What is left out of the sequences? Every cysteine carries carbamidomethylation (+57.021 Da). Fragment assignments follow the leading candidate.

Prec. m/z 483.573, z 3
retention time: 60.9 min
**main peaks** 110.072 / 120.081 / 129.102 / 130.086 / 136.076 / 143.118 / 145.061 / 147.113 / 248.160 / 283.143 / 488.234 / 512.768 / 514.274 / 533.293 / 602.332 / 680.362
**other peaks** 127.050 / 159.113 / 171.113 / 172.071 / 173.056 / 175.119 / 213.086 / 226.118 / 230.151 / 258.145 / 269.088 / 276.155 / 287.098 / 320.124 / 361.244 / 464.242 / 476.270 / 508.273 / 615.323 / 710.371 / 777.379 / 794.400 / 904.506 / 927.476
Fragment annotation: 147.113 y1 +K, 276.155 y2 +E, 488.234 y4 +PD, 927.476 y8, 464.242 y8++, 512.768 y9++ +P, 129.102 y1-H2O, 130.086 y1-NH3, 258.145 y2-H2O, 283.143 a2, 213.086 PD internal, 120.081 imm(F), 136.076 imm(Y)
Candidate sequences:
- YFNPPDVKPDEK (90%)
Modified residues: none
Calculated monoisotopic mass: 1447.6983 Da
Matched intensity: 50%
Bond coverage: 5 of 11
Residues whose order the peaks leave open: Y1-N3, P5-K8, P9-D10

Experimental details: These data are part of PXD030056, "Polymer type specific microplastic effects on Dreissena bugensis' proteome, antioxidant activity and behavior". Sample organism: Dreissena rostriformis bugensis. Recorded for this sample: material: digestive gland. The sample was digested using trypsin. Data were collected on Q Exactive HF-X.